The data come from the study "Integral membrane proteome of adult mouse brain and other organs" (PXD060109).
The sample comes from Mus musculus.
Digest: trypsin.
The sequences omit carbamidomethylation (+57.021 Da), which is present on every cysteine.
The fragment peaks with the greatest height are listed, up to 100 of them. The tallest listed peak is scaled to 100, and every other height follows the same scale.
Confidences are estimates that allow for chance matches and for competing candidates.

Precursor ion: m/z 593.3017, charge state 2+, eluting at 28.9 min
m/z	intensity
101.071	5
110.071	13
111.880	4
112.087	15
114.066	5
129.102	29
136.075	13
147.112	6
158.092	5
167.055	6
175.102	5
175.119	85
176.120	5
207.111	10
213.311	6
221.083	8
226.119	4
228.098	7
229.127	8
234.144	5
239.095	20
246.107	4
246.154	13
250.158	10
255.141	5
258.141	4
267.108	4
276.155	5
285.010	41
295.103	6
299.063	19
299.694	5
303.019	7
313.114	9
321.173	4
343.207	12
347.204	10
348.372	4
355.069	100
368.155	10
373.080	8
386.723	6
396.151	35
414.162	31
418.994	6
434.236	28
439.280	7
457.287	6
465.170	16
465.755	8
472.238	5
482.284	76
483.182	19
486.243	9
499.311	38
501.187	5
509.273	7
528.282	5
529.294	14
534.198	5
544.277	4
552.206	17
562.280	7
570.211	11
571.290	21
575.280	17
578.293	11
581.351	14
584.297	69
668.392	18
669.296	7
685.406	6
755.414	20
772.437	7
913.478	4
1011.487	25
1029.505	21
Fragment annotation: 175.119 [y1 +R], 499.311 [y4 +PAR], 685.406 [y6 +SV], 343.207 [y6^2], 772.437 [y7 +S], 386.723 [y7^2], 465.755 [y9^2 +GT], 509.273 [y10^2 +S], 313.114 [b4], 414.162 [b5 +T], 501.187 [b6 +S], 1011.487 [b11], 158.092 [y1-17], 482.284 [y4-17], 581.351 [y5-17], 668.392 [y6-17], 755.414 [y7-17], 913.478 [y9-17], 295.103 [b4-18], 396.151 [b5-18], 483.182 [b6-18], 570.211 [b7-18], 669.296 [b8-18], 228.098 [a3], 584.297 [prec-18^2], 246.107 [int SGT], 101.071 [Imm-Q], 112.087 [Imm-R-17], 176.120 [y1 M+1]
Leading candidate: [Gln->pyro-Glu]-QGSGTSSVPARR
P(correct): 0.99
PTMs: cyclisation to pyroglutamate on the N-terminus
Molecular formula: C47H80N18O18
Theoretical neutral mass: 1184.5898 Da
Share of listed intensity explained: 49%
Bonds covered: 7 of 11
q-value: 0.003
Residues whose order the peaks leave open: Q1-G2, S7-V8, P9-R11